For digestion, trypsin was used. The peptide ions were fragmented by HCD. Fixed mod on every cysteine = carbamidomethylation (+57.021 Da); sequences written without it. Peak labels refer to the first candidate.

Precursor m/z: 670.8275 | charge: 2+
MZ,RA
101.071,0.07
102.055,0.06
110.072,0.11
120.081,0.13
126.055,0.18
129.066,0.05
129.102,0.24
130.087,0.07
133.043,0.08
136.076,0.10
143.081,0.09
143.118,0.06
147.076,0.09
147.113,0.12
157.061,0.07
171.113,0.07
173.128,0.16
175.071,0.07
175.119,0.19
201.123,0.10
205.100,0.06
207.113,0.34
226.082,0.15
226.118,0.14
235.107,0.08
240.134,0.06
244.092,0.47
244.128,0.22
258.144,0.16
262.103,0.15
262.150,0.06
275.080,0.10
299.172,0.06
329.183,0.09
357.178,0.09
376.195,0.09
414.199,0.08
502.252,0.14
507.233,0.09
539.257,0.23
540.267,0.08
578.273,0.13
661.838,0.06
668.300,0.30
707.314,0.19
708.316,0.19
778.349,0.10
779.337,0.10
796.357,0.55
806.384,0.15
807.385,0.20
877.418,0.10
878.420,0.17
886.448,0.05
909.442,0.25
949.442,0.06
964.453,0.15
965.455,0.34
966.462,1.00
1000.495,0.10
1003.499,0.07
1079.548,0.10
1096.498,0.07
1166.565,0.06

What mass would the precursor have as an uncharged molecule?
1339.640 Da, calculated as (m/z − 1.00728) × 2.

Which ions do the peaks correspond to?
175.119 (y1 +R); 262.150 (y2 +S); 376.195 (y3 +N); 539.257 (y4 +Y); 668.300 (y5 +E); 796.357 (y6 +Q); 909.442 (y7 +L); 966.462 (y8 +G); 1079.548 (y9 +L); 175.071 (b2 +SS); 262.103 (b3 +S); 965.455 (b9); 778.349 (y6-H2O); 779.337 (y6-NH3); 949.442 (y8-NH3); 157.061 (b2-H2O); 244.092 (b3-H2O); 357.178 (b4-H2O); 414.199 (b5-H2O); 147.076 (a2); 143.118 (int LG-CO); 171.113 (int LG); 173.128 (int SL-CO); 201.123 (int SL); 240.134 (int SLG-H2O); 258.144 (int SLG); 299.172 (int GLQ); 101.071 (immonium Q); 102.055 (immonium E); 136.076 (immonium Y)

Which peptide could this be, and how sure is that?
SSSLGLQEYNSR (99%)

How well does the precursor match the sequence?
Referenced to the computed m/z of 670.8257, the error is +2.7 ppm.

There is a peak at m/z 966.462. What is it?
At m/z 966.462 the ion is y8, which denotes the last 8 residues (GLQEYNSR), charge 1+.

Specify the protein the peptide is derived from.
Rab11 family-interacting protein 3 (Rab11fip3, Q8CHD8), residues 937 to 948.

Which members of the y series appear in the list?
y1, y2, y3, y4, y5, y6, y7, y8 and y9.